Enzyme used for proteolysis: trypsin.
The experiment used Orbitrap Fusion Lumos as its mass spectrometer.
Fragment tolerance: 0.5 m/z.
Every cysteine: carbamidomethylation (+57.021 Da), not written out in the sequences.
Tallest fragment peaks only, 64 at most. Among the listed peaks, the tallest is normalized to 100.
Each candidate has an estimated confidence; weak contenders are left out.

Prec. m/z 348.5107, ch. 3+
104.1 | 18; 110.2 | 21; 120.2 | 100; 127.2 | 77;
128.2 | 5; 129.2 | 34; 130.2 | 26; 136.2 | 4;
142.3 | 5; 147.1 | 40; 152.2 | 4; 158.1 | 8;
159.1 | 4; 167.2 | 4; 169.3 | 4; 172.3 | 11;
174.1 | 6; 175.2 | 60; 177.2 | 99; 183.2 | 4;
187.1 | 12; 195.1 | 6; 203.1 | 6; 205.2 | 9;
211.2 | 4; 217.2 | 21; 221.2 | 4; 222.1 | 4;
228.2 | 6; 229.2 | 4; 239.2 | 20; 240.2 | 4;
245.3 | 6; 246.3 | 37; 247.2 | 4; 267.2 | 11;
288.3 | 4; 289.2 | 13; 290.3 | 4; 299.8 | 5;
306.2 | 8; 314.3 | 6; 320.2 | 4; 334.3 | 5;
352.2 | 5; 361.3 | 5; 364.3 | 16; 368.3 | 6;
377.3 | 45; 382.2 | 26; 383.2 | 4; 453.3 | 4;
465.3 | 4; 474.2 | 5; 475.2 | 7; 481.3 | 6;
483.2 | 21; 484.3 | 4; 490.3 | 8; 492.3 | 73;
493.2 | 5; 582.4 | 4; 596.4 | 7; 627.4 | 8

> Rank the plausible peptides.
AMLTHEDVK
Confidence: 99%

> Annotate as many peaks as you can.
m/z 104.1: immonium M
m/z 110.2: immonium H
m/z 129.2: y1-H2O
m/z 147.1: y1
m/z 175.2: a2
m/z 203.1: b2
m/z 246.3: y2
m/z 361.3: y3
m/z 490.3: y4
m/z 627.4: y5

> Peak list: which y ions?
y1, y2, y3, y4 and y5.

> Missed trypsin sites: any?
No.

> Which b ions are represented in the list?
b2.

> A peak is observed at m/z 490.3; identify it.
The ion y4 gives the peak at m/z 490.3; it corresponds to the last 4 residues (EDVK), charge 1+.